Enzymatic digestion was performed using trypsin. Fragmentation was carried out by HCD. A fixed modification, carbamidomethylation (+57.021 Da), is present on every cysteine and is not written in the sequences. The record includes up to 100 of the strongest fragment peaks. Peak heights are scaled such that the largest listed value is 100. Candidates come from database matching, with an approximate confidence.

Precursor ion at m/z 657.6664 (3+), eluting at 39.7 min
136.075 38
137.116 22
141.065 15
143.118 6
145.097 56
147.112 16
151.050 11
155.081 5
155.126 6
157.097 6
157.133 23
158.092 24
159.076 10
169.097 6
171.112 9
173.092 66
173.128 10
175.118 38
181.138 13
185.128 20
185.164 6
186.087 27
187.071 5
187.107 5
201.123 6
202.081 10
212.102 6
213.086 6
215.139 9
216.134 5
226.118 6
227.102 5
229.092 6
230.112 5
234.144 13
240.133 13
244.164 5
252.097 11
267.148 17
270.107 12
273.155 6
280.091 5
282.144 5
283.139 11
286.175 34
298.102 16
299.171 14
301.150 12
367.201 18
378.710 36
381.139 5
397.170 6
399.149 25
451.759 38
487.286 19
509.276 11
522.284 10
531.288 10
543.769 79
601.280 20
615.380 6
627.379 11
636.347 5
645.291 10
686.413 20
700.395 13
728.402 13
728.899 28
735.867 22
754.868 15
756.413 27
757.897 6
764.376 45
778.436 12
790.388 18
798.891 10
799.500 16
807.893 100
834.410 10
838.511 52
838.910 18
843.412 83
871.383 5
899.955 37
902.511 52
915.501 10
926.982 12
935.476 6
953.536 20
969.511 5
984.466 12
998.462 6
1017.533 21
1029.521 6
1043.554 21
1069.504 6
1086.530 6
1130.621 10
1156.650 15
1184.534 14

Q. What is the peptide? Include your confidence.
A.
1) TALASGGVLDASGDYRVYR: firm

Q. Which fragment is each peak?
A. Y immonium (136.075) | internal-AS-H2O (141.065) | a2 (145.097) | b2-H2O (155.081) | internal-GV (157.097) | internal-AL-CO (157.133) | y1-NH3 (158.092) | internal-AS (159.076) | b2 (173.092) | y1 (175.118) | internal-AL (185.128) | internal-DA (187.071) | internal-SGG (202.081) | b3 (286.175) | internal-SGGV (301.150) | y5++ (378.710) | y9++ (543.769) | y10++ (601.280) | y13++ (735.867) | y5 (756.413) | y14++ (764.376) | y15-H2O++ (798.891) | y15++ (807.893) | y16-H2O++ (834.410) | y16++ (843.412) | y17++ (899.955) | y18++ (935.476) | y8-NH3 (998.462) | y9-NH3 (1069.504) | y9 (1086.530) | y10-NH3 (1184.534)

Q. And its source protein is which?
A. Beta-1,4-glucuronyltransferase 1 (B4GAT1, O43505), residues 65 to 83.

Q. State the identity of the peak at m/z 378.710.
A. mz=378.710; ion=y5++; description=the last 5 residues (YRVYR), charge 2+

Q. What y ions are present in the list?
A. y1, y5, y9, y10, y13, y14, y15, y16, y17 and y18.